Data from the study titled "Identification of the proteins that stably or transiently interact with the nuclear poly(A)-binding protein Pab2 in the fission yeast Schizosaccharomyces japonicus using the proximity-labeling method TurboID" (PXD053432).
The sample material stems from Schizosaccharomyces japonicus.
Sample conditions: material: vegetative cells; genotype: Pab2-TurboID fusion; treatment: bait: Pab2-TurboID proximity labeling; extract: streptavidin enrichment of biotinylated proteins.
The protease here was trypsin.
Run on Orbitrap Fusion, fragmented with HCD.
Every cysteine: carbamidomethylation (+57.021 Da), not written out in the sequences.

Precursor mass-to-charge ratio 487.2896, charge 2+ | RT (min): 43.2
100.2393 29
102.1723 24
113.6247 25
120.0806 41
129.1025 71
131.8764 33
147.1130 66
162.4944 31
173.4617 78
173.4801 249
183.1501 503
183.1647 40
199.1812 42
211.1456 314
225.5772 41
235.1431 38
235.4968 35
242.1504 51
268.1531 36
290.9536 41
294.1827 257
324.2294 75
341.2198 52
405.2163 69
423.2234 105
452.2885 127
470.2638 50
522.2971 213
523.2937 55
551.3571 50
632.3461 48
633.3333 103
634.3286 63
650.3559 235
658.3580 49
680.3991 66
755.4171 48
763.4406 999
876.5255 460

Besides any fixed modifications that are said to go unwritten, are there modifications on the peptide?
None to report.

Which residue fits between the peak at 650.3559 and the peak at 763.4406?
Gap 113.0847: leucine or isoleucine (L/I), residue mass 113.0841.

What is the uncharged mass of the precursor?
In daltons, 972.565, from (m/z − 1.00728) × 2.

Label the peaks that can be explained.
* 147.1130 = y1+ +K
* 294.1827 = y2+ +F
* 423.2234 = y3+ +E
* 522.2971 = y4+ +V
* 650.3559 = y5+ +Q
* 763.4406 = y6+ +L
* 876.5255 = y7+ +L
* 211.1456 = b2+ +PL
* 324.2294 = b3+ +L
* 452.2885 = b4+ +Q
* 551.3571 = b5+ +V
* 680.3991 = b6+ +E
* 129.1025 = y1-H2O+
* 405.2163 = y3-H2O+
* 632.3461 = y5-H2O+
* 633.3333 = y5-NH3+
* 183.1501 = a2+
* 242.1504 = internal-LQ
* 341.2198 = internal-LQV
* 470.2638 = internal-LQVE
* 120.0806 = Imm-F

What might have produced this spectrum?
PLLQVEFK
Estimated probability: 99%

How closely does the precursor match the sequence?
The deviation from the calculated m/z of 487.2895 is +0.2 ppm.

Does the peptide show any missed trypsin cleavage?
None were missed.

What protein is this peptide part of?
Heat shock protein S (SJAG_04055, B6K5S9), residues 99 to 106; the same sequence is also encoded elsewhere (other genes: 1).

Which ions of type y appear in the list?
y1, y2, y3, y4, y5, y6 and y7.